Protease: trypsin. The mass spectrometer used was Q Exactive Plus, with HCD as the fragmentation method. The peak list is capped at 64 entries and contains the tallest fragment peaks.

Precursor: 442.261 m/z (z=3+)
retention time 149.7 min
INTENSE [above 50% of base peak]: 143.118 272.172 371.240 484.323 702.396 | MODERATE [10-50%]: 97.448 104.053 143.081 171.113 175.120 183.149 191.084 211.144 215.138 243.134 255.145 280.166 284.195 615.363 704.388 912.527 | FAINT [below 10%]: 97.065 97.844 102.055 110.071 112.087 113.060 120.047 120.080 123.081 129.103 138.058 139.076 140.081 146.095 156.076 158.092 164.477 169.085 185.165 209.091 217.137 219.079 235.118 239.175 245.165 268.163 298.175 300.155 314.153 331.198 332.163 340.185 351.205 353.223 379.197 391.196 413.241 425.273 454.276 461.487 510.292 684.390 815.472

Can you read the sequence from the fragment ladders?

Neutral mass 1323.761 Da (precursor m/z 442.261, 3+).

y series, read from the C-terminus, starting from water plus a proton (19.018):
y1 175.120: +156.102 = R
y2 272.172: +97.052 = P
y3 371.240: +99.068 = V
y4 484.323: +113.083 = L/I
y5 615.363: +131.040 = M
y6 702.396: +87.033 = S
y7 815.472: +113.076 = L/I
y8 912.527: +97.055 = P
MH+ exceeds the last y ion by 412.24, corresponding to an open gap

b series, N-terminal residue first, counted from a proton (1.007):
b2 171.113: +170.106 = possibly A + V, or G + L/I (order not shown)
b3 284.195: +113.082 = L/I
b4 413.241: +129.046 = E
b5 510.292: +97.051 = P

So far the sequence reads [170.106 Da]LEPLSMLVPR, with masses in place of the unread parts. Mass does not tell L from I, so L stands for either.

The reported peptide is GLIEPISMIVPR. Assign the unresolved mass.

170.106: GL, 170.106 by calculation
The peptide's calculated mass is 1323.758 Da.

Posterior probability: 99%
Peak assignments:
ion	m/z
y1	175.120
y2	272.172
y3	371.240
y4	484.323
y5	615.363
y6	702.396
y7	815.472
y8	912.527
b2	171.113
b3	284.195
b4	413.241
b5	510.292
y1-NH3	158.092
y2-NH3	255.145
y6-H2O	684.390
a2	143.118
int. PI-CO	183.149
int. SM-CO	191.084
int. PI	211.144
int. IE-CO	215.138
int. SM	219.079
int. IE	243.134
int. PIS-H2O	280.166
int. PIS	298.175
int. ISM-H2O	314.153
int. ISM	332.163
int. IEP	340.185
E immonium	102.055
M immonium	104.053
R-NH3 immonium	112.087